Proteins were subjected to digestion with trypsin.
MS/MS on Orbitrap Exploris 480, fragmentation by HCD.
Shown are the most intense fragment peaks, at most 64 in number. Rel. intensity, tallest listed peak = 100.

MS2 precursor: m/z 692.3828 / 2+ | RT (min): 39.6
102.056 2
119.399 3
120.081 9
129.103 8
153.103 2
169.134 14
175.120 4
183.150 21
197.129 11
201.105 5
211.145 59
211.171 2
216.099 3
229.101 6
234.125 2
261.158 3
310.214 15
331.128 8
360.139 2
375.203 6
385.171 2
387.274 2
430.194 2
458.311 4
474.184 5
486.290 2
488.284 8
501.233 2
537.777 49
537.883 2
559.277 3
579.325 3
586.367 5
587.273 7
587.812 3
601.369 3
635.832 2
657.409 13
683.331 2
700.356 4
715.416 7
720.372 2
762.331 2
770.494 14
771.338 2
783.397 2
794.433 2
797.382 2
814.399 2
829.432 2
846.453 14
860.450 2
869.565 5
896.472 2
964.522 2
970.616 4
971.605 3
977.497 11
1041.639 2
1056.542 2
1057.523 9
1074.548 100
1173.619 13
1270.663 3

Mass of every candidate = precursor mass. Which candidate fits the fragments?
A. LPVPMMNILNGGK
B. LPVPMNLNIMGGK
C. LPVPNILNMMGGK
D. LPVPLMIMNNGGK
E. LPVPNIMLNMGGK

A (LPVPMMNILNGGK). Tally of matched b and y ions: 16 for A, 10 for B, 9 for C, 10 for D and 9 for E.

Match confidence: 99%
Ion assignments: 129.103: y1-H2O | 169.134: PV-CO internal | 183.150: a2 | 197.129: PV internal | 201.105: PM-CO internal | 211.145: b2 | 229.101: PM internal | 261.158: y3 | 310.214: b3 | 375.203: y4 | 474.184: PMMN internal | 488.284: y5 | 537.777: y10++ | 587.273: PMMNI internal | 601.369: y6 | 635.832: y12++ | 700.356: PMMNIL internal | 715.416: y7 | 783.397: b7 | 829.432: y8-NH3 | 846.453: y8 | 896.472: b8 | 977.497: y9 | 1057.523: y10-NH3 | 1074.548: y10 | 1173.619: y11 | 1270.663: y12
Likely co-fragmented peptide: TNDVAGDGTTTATVLAQAIVR [z=3] - 175.120: y1 | 216.099: b2 | 331.128: b3 | 387.274: y3 | 430.194: b4 | 458.311: y4 | 501.233: b5 | 586.367: y5 | 657.409: y6 | 770.494: y7 | 869.565: y8 | 1041.639: y10